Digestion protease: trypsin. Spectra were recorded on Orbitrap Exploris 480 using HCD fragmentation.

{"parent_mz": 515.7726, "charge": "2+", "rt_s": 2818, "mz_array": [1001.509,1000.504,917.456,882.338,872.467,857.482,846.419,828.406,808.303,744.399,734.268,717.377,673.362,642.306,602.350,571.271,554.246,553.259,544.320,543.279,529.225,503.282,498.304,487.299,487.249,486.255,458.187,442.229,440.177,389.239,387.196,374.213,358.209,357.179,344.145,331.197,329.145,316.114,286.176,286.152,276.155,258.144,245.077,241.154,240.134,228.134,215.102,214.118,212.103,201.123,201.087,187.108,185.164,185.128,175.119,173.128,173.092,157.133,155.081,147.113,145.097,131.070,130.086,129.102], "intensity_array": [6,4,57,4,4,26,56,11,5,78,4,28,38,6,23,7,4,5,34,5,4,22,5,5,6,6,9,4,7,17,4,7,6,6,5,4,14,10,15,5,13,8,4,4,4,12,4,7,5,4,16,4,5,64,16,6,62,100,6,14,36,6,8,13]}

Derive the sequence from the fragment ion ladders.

Converting the precursor at m/z 515.7726 (2+) to neutral mass gives 1029.531 Da.

Reading from the C-terminal end, the y series starts at water plus a proton (19.018):
y1 147.113: +128.095 = K
y2 276.155: +129.042 = E
y3 389.239: +113.084 = L/I
y4 503.282: +114.043 = N
y5 602.350: +99.068 = V
y6 717.377: +115.027 = D
y7 846.419: +129.042 = E
y8 917.456: +71.037 = A
Whole peptide (MH+) minus the last y ion: 113.08 = L/I

b ions read from the N-terminal end; the starting point is a proton (1.007):
b2 185.128: +184.121 = maybe A + L/I; order not shown
b(n) 642.306: +457.178 = an unresolved gap
Going from the last b ion to the whole peptide (MH+ minus water): 370.22 = an unresolved gap

Assigned peptide LAEDVNLEK, theoretical mass 1029.534 Da. The steps do not tell L from I, so the letters chosen there are not shown by the ladders.

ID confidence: confident
Peaks accounted for: 147.113 -> y1; 276.155 -> y2; 389.239 -> y3; 503.282 -> y4; 602.350 -> y5; 717.377 -> y6; 846.419 -> y7; 917.456 -> y8; 185.128 -> b2; 642.306 -> b6; 129.102 -> y1-H2O; 130.086 -> y1-NH3; 258.144 -> y2-H2O; 486.255 -> y4-NH3; 828.406 -> y7-H2O; 157.133 -> a2; 286.176 -> a3; 173.092 -> internal AE-CO; 187.108 -> internal DV-CO; 201.087 -> internal AE; 214.118 -> internal VN; 215.102 -> internal DV; 228.134 -> internal NL; 245.077 -> internal ED; 316.114 -> internal AED; 329.145 -> internal DVN; 344.145 -> internal EDV; 357.179 -> internal NLE; 442.229 -> internal DVNL; 458.187 -> internal EDVN